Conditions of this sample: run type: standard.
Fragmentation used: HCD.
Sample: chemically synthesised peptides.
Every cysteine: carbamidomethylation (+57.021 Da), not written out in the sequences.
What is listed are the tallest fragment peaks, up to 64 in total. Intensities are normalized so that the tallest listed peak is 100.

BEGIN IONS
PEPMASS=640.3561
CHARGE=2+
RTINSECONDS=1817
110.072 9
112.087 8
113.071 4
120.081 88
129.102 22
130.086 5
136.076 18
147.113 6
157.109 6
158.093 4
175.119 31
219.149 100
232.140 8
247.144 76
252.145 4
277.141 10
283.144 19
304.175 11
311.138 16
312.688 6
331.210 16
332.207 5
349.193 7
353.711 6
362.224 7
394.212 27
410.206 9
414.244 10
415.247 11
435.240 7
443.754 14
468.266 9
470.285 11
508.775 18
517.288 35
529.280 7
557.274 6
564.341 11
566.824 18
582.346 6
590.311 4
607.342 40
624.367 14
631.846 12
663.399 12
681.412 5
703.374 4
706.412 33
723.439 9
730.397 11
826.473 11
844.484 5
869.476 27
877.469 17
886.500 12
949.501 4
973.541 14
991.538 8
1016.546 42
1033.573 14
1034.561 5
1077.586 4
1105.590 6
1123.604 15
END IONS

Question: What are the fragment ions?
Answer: y1 +R (175.119) | y2 +G (232.140) | y3 +V (331.210) | y5 +HR (624.367) | y5++ (312.688) | y6 +V (723.439) | y6++ (362.224) | y7 +Y (886.500) | y7++ (443.754) | y8 +F (1033.573) | y8++ (517.288) | y9++ +V (566.824) | b2 +FV (247.144) | b3 +F (394.212) | b4 +Y (557.274) | b7 +VHR (949.501) | b9 +VG (1105.590) | y1-H2O (157.109) | y1-NH3 (158.093) | y4-NH3 (470.285) | y5-NH3 (607.342) | y5-NH3++ (304.175) | y6-NH3 (706.412) | y6-NH3++ (353.711) | y7-NH3 (869.476) | y7-NH3++ (435.240) | y8-NH3 (1016.546) | y8-NH3++ (508.775) | a2 (219.149) | a4 (529.280) | prec-NH3++ (631.846) | int(FY-CO) (283.144) | int(FY) (311.138) | int(VFY) (410.206) | Imm-H (110.072) | Imm-R-NH3 (112.087) | Imm-F (120.081) | Imm-Y (136.076)

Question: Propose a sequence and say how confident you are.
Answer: FVFYVHRVGR
Estimated probability: 99%

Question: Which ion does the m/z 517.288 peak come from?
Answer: The ion y8++ accounts for m/z 517.288: the last 8 residues (FYVHRVGR), charge 2+.

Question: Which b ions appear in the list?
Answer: b2, b3, b4, b7 and b9.

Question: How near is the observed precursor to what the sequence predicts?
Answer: The error is -0.7 ppm relative to the theoretical m/z of 640.3566.

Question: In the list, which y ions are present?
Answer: y1, y2, y3, y5, y6, y7, y8 and y9.